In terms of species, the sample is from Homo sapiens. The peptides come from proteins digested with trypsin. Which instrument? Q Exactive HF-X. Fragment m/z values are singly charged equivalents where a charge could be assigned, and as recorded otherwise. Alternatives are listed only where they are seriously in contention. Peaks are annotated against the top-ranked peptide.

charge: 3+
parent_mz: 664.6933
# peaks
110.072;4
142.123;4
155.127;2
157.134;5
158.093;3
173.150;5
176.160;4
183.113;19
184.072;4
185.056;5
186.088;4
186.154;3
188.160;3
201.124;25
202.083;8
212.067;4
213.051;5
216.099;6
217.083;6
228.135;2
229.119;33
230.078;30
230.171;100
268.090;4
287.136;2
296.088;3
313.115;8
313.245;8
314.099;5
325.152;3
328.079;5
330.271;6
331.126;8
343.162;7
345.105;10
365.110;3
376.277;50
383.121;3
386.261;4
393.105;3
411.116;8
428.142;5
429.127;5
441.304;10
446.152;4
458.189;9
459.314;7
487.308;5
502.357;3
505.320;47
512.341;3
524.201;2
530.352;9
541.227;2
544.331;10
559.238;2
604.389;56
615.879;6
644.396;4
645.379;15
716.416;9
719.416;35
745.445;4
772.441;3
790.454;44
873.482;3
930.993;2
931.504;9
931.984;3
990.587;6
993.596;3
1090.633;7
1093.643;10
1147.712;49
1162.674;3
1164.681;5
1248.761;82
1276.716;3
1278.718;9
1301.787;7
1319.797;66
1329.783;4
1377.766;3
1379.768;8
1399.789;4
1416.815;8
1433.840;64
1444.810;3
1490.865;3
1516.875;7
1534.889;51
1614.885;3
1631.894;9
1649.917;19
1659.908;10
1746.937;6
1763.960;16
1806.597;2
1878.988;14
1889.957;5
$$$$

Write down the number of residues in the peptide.
It contains 14 residues.

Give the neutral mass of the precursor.
Evaluating 3 × (m/z − 1.00728) gives 1991.058 Da.

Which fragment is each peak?
y1 376.277 | y2 505.320 | y3 604.389 | y4 719.416 | y5 790.454 | y6 1147.712 | y7 1248.761 | y8 1319.797 | y9 1433.840 | y10 1534.889 | y11 1649.917 | y12 1763.960 | y13 1878.988 | b2 229.119 | b3 343.162 | b4 458.189 | b5 559.238 | y2-H2O 487.308 | y5-H2O 772.441 | y7-H2O 2+ 615.879 | y8-H2O 1301.787 | y9-NH3 1416.815 | y10-H2O 1516.875 | y11-H2O 1631.894 | y12-NH3 1746.937 | y12-H2O 2+ 873.482 | y13-H2O 2+ 930.993 | b3-H2O 325.152 | b5-H2O 541.227 | a2 201.124 | internal NA-CO 158.093 | internal NA 186.088 | internal DN-CO 202.083 | internal TN 216.099 | internal DT 217.083 | internal DN 230.078 | internal TNA 287.136 | internal NDT-H2O 313.115 | internal NDT 331.126 | internal DND 345.105 | internal TK[+229.1629]-H2O 441.304 | internal DNDT 446.152 | internal TK[+229.1629] 459.314 | internal ATK[+229.1629]-H2O 512.341 | internal ATK[+229.1629] 530.352 | internal K[+229.1629]AD 544.331 | internal NATK[+229.1629] 644.396 | internal TK[+229.1629]AD 645.379 | whole tag 230.171

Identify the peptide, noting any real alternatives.
1. LDNDTNATK[+229.1629]ADVEK[+229.1629]	0.99

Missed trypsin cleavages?
The sequence shows 1: after K9.